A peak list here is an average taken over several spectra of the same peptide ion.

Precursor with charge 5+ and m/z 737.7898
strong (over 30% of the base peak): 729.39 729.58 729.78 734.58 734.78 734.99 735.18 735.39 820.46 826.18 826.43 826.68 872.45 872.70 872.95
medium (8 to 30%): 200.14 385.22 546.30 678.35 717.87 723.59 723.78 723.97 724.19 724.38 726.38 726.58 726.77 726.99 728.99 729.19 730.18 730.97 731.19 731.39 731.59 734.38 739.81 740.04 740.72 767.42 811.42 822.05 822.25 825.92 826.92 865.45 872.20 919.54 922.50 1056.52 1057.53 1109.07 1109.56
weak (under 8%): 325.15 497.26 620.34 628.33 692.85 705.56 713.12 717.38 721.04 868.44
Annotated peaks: 200.14 b2; 385.22 b4; 546.30 b10++; 620.34 y5; 678.35 b12++; 723.59 y31^5; 723.78 y31^5 M+1; 723.97 y31^5 M+2; 726.38 b13-NH3++; 734.38 p-NH3^5; 734.58 p-NH3^5 M+1; 734.78 p-NH3^5 M+2; 734.99 p-NH3^5 M+3; 767.42 b7; 820.46 y7; 825.92 y14++; 865.45 y22+++; 919.54 y8; 1109.07 y19++; 1109.56 b29+++
Proposed peptide: AKGQPREPQVYTLPPSREEMTKNQVSLTC[+57.0215]LVK
Probability correct: 90%
Order not shown by the fragments: G3-Q4, P5-E7, P8-V10, Y11-T12, P14-E18, E19-Q24, S26-L27, T28-C29, L30-K32

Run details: Fragmentation by HCD.